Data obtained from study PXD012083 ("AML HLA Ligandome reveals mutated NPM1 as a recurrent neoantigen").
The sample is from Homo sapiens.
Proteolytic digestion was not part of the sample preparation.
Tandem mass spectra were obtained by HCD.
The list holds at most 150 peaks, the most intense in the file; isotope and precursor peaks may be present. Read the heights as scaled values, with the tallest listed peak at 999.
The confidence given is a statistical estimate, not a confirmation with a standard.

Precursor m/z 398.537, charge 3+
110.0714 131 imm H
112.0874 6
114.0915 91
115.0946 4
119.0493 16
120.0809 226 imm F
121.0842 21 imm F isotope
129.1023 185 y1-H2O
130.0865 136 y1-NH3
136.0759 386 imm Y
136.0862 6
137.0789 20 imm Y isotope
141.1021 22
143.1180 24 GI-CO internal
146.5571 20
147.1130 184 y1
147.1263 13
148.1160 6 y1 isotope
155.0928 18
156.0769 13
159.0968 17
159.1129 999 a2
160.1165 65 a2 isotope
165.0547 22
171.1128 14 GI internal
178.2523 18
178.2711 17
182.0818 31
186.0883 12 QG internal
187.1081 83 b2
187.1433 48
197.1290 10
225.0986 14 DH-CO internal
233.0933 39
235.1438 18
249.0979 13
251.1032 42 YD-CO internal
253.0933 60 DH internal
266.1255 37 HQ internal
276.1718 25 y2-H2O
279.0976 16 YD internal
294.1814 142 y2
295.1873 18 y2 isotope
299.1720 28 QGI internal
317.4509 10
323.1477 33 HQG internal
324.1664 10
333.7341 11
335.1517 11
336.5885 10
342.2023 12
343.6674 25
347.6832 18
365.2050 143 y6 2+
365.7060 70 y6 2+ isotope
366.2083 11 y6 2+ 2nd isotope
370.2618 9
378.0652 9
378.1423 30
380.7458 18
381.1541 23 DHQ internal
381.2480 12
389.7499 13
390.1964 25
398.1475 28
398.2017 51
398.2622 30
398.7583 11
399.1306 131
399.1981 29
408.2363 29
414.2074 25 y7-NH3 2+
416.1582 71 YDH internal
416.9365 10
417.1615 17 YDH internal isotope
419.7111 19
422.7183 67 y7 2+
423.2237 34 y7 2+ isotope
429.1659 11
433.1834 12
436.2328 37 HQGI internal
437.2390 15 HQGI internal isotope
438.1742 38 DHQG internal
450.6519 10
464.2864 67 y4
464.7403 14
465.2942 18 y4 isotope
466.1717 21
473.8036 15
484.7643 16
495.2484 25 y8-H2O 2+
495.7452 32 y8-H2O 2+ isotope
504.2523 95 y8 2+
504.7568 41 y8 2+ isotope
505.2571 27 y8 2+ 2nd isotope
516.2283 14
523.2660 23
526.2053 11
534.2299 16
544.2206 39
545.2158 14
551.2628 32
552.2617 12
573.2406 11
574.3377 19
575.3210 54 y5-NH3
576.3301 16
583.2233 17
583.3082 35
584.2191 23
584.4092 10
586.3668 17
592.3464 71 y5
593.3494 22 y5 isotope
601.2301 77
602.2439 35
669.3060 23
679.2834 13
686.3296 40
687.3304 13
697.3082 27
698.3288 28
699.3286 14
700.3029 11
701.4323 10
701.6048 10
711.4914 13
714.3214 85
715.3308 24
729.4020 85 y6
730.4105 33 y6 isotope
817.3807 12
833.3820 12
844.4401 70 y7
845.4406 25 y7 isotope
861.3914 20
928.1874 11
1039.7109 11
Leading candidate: SVYDHQGIFK, high
Modified residues: none; Molecular formula: C55H80N14O16; Calculated mass: 1192.5877 Da; From protein: Dehydrodolichyl diphosphate synthase complex subunit NUS1 (NUS1, Q96E22); Residues: 133-142; Order not fixed by the main ion series: S1-V2, G7-I8